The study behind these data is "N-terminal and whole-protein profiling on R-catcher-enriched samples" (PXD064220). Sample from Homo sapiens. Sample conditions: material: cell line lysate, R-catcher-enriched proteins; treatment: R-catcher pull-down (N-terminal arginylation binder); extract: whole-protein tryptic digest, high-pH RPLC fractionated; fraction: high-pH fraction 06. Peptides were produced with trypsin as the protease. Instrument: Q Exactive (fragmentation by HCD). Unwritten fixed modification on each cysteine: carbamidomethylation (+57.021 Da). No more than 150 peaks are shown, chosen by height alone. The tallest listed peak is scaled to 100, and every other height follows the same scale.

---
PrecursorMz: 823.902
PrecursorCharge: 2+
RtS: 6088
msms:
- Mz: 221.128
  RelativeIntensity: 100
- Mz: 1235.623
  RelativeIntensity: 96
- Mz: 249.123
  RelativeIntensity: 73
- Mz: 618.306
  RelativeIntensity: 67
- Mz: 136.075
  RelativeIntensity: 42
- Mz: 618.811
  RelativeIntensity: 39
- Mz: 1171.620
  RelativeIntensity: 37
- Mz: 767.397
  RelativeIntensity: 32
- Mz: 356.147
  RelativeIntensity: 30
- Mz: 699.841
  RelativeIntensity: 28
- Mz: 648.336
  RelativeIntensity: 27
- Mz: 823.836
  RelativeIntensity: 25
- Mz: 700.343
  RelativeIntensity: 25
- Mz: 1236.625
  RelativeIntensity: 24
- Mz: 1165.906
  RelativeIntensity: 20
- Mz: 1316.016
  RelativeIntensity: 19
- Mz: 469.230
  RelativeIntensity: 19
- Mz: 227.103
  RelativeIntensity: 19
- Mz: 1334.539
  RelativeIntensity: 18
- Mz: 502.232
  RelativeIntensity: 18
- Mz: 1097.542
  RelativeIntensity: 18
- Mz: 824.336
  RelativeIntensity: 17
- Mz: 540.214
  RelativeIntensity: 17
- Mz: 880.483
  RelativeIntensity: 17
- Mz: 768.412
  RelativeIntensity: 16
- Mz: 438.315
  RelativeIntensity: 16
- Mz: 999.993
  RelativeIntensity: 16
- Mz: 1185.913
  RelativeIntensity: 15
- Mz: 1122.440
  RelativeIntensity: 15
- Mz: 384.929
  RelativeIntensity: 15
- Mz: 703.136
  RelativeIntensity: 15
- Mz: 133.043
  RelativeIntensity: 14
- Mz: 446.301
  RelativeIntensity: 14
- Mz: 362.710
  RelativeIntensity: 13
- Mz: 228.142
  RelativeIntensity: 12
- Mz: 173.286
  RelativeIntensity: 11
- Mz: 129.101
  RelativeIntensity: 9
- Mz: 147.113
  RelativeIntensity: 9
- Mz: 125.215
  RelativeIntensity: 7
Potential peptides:
1. TFYPEEISSM(+15.99)VLSK (fairly high)
Mods: oxidation on M10 | Chemical formula: C74H115N15O25S | Calculated mass: 1645.7909 Da | Intensity explained: 66% | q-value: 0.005 | Measured neutral mass: 1645.789 Da | Order not fixed by the main ion series: T1-F2, P4-E6, S8-M10, V11-S13
Peak identities: 129.101 -> y1-H2O, 136.075 -> Y immonium, 147.113 -> y1, 221.128 -> a2, 227.103 -> internal PE, 249.123 -> b2, 356.147 -> internal PEE, 446.301 -> y4, 469.230 -> internal PEEI, 618.306 -> y11 2+, 618.811 -> y11 2+ 13C, 699.841 -> y12 2+, 700.343 -> y12 2+ 13C, 767.397 -> y7, 880.483 -> y8, 1171.620 -> y11-CH4SO, 1235.623 -> y11, 1236.625 -> y11 13C